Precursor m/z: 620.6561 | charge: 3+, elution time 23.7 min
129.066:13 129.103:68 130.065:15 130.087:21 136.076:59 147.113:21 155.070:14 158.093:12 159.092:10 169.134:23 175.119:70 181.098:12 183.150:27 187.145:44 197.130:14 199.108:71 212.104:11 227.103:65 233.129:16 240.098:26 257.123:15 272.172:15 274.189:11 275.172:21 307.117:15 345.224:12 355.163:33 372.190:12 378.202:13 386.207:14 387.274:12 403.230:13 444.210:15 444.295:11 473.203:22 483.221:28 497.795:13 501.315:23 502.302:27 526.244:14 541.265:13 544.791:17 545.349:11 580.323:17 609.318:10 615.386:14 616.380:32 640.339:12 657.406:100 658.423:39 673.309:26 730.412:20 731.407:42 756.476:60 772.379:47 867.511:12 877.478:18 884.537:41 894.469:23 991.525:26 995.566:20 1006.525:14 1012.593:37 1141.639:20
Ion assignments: 175.12 is y(1) | 136.08 is imm(Y) | 772.38 is b(6) | 731.41 is y(7) | 616.38 is y(6) | 991.53 is y(9) | 673.31 is b(5) | 894.47 is y(8) | 473.20 is int(PPYD) | 544.79 is y(10)^2+ | 233.13 is a(2) | 526.24 is b(4) | 197.13 is b(2)-CH4SO | 158.09 is y(1)-NH3 | 345.22 is y(3) | 444.30 is y(4) | 545.35 is y(5) | 609.32 is b(5)-CH4SO
Assignment: M[Oxidation]LQHFVPPYDATVVAR
P(correct): 98%
Modifications: oxidation on M1
Formula: C85H130N22O23S
Mass error: +3.5 ppm
Bond coverage: 11 of 15
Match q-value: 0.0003
Protein's organism: Nitrospira moscoviensis

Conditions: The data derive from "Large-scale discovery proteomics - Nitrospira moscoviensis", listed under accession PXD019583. The sample originates from Nitrospira moscoviensis. Sample details: strain: M-1; genome: NZ_CP011801.1; material: cells; medium: NOB mineral salts medium with nitrite; setting: membrane bioreactor, steady state; extract: membrane protein fraction (DDM solubilised). Digestion: trypsin. Note that the instrument was Q Exactive.